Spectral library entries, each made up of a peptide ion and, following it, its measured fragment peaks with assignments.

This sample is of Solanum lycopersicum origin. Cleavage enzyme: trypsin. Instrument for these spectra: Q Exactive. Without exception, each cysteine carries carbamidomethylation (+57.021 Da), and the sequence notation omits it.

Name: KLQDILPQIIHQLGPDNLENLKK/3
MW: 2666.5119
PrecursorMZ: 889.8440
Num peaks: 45
110.071 30 immonium H
120.081 8
129.103 100 y1-H2O
136.075 16
147.102 13
147.113 9 y1
199.181 13
225.923 12
226.118 11
227.176 15
272.160 10
322.188 29
339.205 9 int. LPQ
357.177 13 int. LQD
379.211 10 int. IHQ
430.230 31
485.272 13 b4
500.275 9
598.359 13 b5
711.441 27 b6
711.874 17
714.419 11 b12++
714.925 11 b12++ M+1
770.959 15 b13++
799.982 9
804.443 24
858.504 11 y7
979.049 31 y17++
979.559 50
981.532 14
1049.630 11 b9
1070.571 15 y9
1127.609 49 y10
1128.599 15
1150.160 11
1162.717 13 b10
1165.656 14
1197.160 10 b21++
1205.147 12 y21-NH3++
1240.687 40 y11
1270.737 12
1351.711 14 y12-NH3
1393.779 11
1422.741 17
1507.836 11
Estimated probability: 0.99

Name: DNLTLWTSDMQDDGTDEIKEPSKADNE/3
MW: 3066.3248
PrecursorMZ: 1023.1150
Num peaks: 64
129.102 9
130.065 5
159.092 17 immonium W
185.056 5
187.144 4 int. LT-CO
197.128 5 int. LT-H2O
202.082 10 a2
204.087 4
212.067 9 b2-H2O
213.051 5 b2-NH3
215.138 4 int. LT
230.077 100 b2
288.134 5 int. WT
298.139 5
311.171 4
313.186 5 int. PSK
315.166 9 a3
343.161 27 b3
408.187 4
409.172 28
426.199 69 b4-H2O
444.209 38 b4
494.259 5
499.251 5 int. PSKAD
522.255 9
539.283 31 b5-H2O
557.290 9 b5
576.262 5 y5
726.350 4 b6-NH3
743.355 11
760.346 78 y7
767.357 4
871.381 10 y8-H2O
882.392 5
889.394 15 y8
938.410 9
1003.434 4
1011.434 14 y18++
1017.485 21 y9
1068.957 4 y19++
1069.456 10 y19++ M+1
1090.466 4
1103.951 10 y20-NH3++
1112.465 12 y20++
1112.962 24 y20++ M+1
1130.569 11 y10
1154.495 11 b20++
1162.996 22 y21++
1183.010 4
1239.028 5
1247.044 4
1247.522 9 y22-NH3++
1248.510 8
1256.055 16
1256.529 40
1259.612 11 y11
1304.572 5
1313.078 10
1363.597 12
1532.709 21 y14
1566.614 4
1647.734 10 y15
1762.756 5 y16
1763.766 12
Estimated probability: 0.99